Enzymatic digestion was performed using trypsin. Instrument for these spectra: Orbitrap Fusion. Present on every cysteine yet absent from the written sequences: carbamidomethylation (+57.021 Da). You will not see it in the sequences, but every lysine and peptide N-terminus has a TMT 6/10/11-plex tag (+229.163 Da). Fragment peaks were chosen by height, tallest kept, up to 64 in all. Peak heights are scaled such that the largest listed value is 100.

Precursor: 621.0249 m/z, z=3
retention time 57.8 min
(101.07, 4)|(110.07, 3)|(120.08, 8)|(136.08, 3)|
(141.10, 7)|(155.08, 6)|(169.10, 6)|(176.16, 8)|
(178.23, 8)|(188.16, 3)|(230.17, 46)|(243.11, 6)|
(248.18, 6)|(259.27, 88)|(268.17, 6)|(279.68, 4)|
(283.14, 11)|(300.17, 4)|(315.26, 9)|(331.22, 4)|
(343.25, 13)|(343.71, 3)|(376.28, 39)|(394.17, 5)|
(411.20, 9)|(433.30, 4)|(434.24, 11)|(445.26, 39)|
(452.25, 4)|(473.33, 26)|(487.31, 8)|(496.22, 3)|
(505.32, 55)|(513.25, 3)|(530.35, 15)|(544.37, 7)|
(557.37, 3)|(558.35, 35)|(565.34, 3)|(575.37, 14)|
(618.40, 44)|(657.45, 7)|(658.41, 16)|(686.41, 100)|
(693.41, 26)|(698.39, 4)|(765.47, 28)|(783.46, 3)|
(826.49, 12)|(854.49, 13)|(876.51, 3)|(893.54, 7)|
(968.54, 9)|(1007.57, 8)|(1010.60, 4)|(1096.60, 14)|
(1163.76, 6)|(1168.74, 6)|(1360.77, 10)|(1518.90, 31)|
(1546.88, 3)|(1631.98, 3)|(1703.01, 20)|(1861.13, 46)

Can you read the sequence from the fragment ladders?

The neutral mass is 1860.053 Da for the 3+ precursor at m/z 621.0249.

y series, read from the C-terminus, starting from water plus a proton (19.018):
y1 376.28: +357.26 = K(+229.16)
y2 505.32: +129.04 = E
y3 618.40: +113.08 = L/I
y4 765.47: +147.07 = F
y5 893.54: +128.07 = Q
y6 1007.57: +114.03 = N
From the end of the y ladder to the whole peptide (MH+): 853.49 = residues not identified by this step

b ladder (N-terminus first), start = proton (1.007):
b1 331.22: +330.21 = T with the terminal +229.16
b2 445.26: +114.04 = N
b3 558.35: +113.09 = L/I
b4 686.41: +128.06 = Q
b5 783.46: +97.05 = P
b6 854.49: +71.03 = A
b7 968.54: +114.05 = N
b8 1096.60: +128.06 = Q

Record: peptide TNLQPANQFIEK, matched; mass 1860.051 Da, calculated. Note that the steps do not separate L from I.

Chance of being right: 0.99
Assignments:
376.28,y1
505.32,y2
618.40,y3
765.47,y4
893.54,y5
1007.57,y6
331.22,b1
445.26,b2
558.35,b3
686.41,b4
783.46,b5
854.49,b6
968.54,b7
1096.60,b8
487.31,y2-H2O
876.51,y5-NH3
530.35,a3
658.41,a4
141.10,int. PA-CO
169.10,int. PA
243.11,int. NQ
283.14,int. PAN
411.20,int. QPAN
101.07,immonium Q
120.08,immonium F
230.17,intact tag
Looks chimeric with: LPEELKPYGK [z=3] - y2 433.30, y4 693.41, b4 698.39, y6 1163.76, b6 1168.74, y9 1518.90